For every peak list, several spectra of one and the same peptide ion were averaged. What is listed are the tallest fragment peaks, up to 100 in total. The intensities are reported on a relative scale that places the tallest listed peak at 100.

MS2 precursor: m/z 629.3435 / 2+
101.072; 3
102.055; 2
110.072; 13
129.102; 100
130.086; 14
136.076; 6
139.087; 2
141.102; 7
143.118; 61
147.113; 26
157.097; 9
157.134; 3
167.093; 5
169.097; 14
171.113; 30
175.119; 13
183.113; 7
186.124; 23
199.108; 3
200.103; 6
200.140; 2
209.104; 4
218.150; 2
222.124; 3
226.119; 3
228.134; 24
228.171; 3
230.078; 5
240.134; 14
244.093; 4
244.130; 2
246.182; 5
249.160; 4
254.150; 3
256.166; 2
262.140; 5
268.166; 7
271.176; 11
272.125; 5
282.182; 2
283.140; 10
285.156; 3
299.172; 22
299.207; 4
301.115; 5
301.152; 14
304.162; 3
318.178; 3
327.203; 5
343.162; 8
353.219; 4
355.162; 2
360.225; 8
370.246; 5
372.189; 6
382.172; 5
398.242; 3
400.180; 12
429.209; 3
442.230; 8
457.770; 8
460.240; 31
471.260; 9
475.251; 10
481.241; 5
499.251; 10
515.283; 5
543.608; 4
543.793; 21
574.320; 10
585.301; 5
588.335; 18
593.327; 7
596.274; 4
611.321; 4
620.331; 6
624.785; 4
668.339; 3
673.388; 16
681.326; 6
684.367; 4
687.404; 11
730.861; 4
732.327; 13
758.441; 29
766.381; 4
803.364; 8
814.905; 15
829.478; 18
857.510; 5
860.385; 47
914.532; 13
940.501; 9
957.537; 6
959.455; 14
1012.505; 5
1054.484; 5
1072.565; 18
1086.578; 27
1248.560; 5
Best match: GKDQGVVVN[Deamidated]NVK
Chance of being right: 90%
Other contenders: GKDQGVVVNN[Deamidated]VK, probability 10%
Too few site-determining ions to place the modification firmly.
Formula: C53H92N16O19 | Source protein: Periplasmic serine endoprotease DegP (degP, P0C0V0) | Order taken from the database: G1-K2, G5-V6
Labelled peaks, taking the likeliest candidate:
ion	m/z
y1	147.113
y2	246.182
y3	360.225
y4	475.251
y5	574.320
y6	673.388
y8	829.478
y9	957.537
y10	1072.565
b2	186.124
b3	301.152
b4	429.209
b6	585.301
b7	684.367
b10	1012.505
y1-H2O	129.102
y1-NH3	130.086
y2-H2O	228.171
y9-NH3	940.501
b2-NH3	169.097
b3-H2O	283.140
internal GVV	256.166
internal QGV	285.156
internal DQG	301.115
internal KDQ	372.189
internal DQGV	400.180
immonium Q	101.072

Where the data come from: The origin of the sample is Escherichia coli. Fragmentation method: HCD.